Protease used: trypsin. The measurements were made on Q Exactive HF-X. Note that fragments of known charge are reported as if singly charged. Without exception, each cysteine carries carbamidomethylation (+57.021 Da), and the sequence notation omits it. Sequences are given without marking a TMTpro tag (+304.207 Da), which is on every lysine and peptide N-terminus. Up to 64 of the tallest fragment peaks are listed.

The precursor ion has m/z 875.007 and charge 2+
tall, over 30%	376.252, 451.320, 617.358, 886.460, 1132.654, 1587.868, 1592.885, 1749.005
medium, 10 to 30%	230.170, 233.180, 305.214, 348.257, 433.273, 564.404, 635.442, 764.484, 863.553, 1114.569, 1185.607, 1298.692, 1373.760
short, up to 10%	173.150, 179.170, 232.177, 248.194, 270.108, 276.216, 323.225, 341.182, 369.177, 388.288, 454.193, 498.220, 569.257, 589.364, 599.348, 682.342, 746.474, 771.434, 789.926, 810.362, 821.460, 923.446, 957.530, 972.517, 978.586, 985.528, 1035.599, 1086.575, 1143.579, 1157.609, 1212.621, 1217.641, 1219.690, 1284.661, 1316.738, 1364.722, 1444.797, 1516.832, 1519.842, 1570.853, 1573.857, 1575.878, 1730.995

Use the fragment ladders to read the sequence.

Given a precursor m/z of 875.007 and a charge of 2+, the neutral mass equals 1747.999 Da.

For the y series, read from the C-terminus and start from water plus a proton (19.018):
y1 451.320: +432.302 = K(+304.21)
y2 564.404: +113.084 = L/I
y3 635.442: +71.038 = A
y4 764.484: +129.042 = E
y5 863.553: +99.069 = V
y6 978.586: +115.033 = D
y7 1035.599: +57.013 = G
y8 1132.654: +97.055 = P
y9 1219.690: +87.036 = S
y10 1316.738: +97.048 = P
y11 1373.760: +57.022 = G
MH+ exceeds the last y ion by 375.25, corresponding to A with the terminal +304.21

b series read N-terminus first; origin at a proton (1.007):
b1 376.252: +375.245 = A with the terminal +304.21
b2 433.273: +57.021 = G
b4 617.358: +184.085 = tentatively P + S, order unknown
b6 771.434: +154.076 = tentatively G + P, order unknown
b7 886.460: +115.026 = D
b8 985.528: +99.068 = V
b9 1114.569: +129.041 = E
b10 1185.607: +71.038 = A
b11 1298.692: +113.085 = L/I
Spacing between the final b ion and MH+ minus water: 432.30 = K(+304.21)

The matching peptide is AGPSPGDVEAIK; 1747.997 Da is its calculated mass. The steps do not tell L from I, so the letters chosen there are not shown by the ladders.

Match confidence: very strong
Peak assignments: 270.108 (int. PGD), 305.214 (tag ion), 348.257 (a1), 369.177 (int. PGDV), 376.252 (b1), 433.273 (b2), 451.320 (y1), 454.193 (int. PSPGD), 498.220 (int. PGDVE), 564.404 (y2), 569.257 (int. PGDVEA), 589.364 (a4), 599.348 (b4-H2O), 617.358 (b4), 635.442 (y3), 746.474 (y4-H2O), 764.484 (y4), 771.434 (b6), 863.553 (y5), 886.460 (b7), 957.530 (a8), 978.586 (y6), 985.528 (b8), 1035.599 (y7), 1086.575 (a9), 1114.569 (b9), 1132.654 (y8), 1157.609 (a10), 1185.607 (b10), 1219.690 (y9), 1298.692 (b11), 1316.738 (y10), 1373.760 (y11), 1749.005 (precursor)